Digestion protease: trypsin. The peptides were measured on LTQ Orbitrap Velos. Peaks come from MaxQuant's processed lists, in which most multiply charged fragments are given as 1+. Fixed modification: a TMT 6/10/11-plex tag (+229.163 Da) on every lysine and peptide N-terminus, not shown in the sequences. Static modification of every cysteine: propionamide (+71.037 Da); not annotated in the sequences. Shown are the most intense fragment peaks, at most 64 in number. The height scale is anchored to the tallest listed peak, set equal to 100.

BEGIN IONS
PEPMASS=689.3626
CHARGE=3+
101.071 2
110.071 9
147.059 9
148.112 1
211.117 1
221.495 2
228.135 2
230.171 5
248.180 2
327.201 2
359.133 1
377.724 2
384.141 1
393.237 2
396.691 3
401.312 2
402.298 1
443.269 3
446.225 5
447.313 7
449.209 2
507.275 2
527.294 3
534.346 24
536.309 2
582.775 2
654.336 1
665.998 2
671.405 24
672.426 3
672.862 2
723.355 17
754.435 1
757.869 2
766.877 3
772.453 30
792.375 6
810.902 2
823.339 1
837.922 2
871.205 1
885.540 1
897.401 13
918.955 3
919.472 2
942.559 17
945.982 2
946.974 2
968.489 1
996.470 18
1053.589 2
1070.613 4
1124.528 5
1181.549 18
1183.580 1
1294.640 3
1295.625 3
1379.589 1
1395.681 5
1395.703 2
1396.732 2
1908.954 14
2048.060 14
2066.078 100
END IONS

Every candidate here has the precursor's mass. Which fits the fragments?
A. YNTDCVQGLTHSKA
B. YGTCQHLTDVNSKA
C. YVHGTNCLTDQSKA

Option A, YNTDCVQGLTHSKA. Totals of matched b and y ions: 18 for A, 4 for B and 4 for C.

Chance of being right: 0.99
Fragment assignments: 2066.078 p | 772.453 y5 | 534.346 y3 | 671.405 y4 | 1181.549 b8 | 996.470 b6 | 723.355 b4 | 942.559 y7 | 897.401 b5 | 110.071 Imm-H | 447.313 y2 | 1124.528 b7 | 230.171 whole tag | 1395.681 b10 | 1070.613 y8 | 527.294 y8-17(2+) | 766.877 b11(2+) | 443.269 y6(2+) | 1294.640 b9 | 101.071 Imm-Q | 1053.589 y8-17 | 507.275 b2 | 327.201 y4-18(2+) | 377.724 y5-18(2+) | 228.135 VQ internal | 757.869 b11-18(2+) | 393.237 b1 | 754.435 y5-18 | 885.540 y6